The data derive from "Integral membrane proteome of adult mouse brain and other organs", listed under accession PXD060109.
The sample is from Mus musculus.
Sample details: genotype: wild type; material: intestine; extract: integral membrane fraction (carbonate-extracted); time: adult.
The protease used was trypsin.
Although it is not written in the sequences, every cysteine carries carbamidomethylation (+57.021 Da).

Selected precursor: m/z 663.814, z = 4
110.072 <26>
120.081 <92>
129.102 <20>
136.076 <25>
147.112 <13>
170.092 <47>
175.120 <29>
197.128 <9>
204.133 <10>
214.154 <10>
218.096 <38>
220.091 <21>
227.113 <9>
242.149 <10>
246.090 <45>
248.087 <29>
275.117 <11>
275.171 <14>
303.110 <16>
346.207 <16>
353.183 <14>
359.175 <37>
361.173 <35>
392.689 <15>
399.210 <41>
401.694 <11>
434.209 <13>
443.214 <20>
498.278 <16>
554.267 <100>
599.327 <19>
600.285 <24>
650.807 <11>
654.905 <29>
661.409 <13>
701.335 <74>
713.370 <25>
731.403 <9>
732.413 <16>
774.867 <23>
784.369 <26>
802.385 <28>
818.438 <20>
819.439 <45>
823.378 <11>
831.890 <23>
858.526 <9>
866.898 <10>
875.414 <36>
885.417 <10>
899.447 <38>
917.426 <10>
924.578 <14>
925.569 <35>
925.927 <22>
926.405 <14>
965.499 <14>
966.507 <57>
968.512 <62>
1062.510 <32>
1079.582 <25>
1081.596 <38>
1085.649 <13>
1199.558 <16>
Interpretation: RPNADFTTSNFTTHYWNTVSHR (prob. 0.99)
Modified residues: none | Calculated mass: 2651.2265 Da | Matched intensity: 50% | Cleavages seen: 15 of 21 | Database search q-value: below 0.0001 | Protein: Fatty acyl-CoA reductase 2 (Far2, Q7TNT2) | Protein positions: 337-358 | Taxon: Mus musculus | Order not fixed by the main ion series: R1-D5, F11-T12, S20-H21
Peaks accounted for: 110.072 -> immonium H | 120.081 -> immonium F | 136.076 -> immonium Y | 175.120 -> y1 | 392.689 -> b7-H2O 2+ | 399.210 -> y3 | 401.694 -> b7 2+ | 434.209 -> y10 3+ | 443.214 -> b8-H2O 2+ | 498.278 -> y4 | 554.267 -> b5 | 599.327 -> y5 | 600.285 -> y9 2+ | 650.807 -> y10 2+ | 701.335 -> b6 | 713.370 -> y6 | 774.867 -> y12 2+ | 784.369 -> b7-H2O | 802.385 -> b7 | 823.378 -> y13-NH3 2+ | 831.890 -> y13 2+ | 866.898 -> y14-NH3 2+ | 875.414 -> y14 2+ | 885.417 -> b8-H2O | 899.447 -> y7 | 917.426 -> y15-NH3 2+ | 925.927 -> y15 2+ | 1062.510 -> y8 | 1199.558 -> y9
Probably mixed in: NMLFSGTNIAAGK (2+), giving 147.112 -> y1 | 204.133 -> y2 | 246.090 -> b2 | 275.171 -> y3 | 346.207 -> y4 | 359.175 -> b3 | 731.403 -> y8 | 818.438 -> y9 | 965.499 -> y10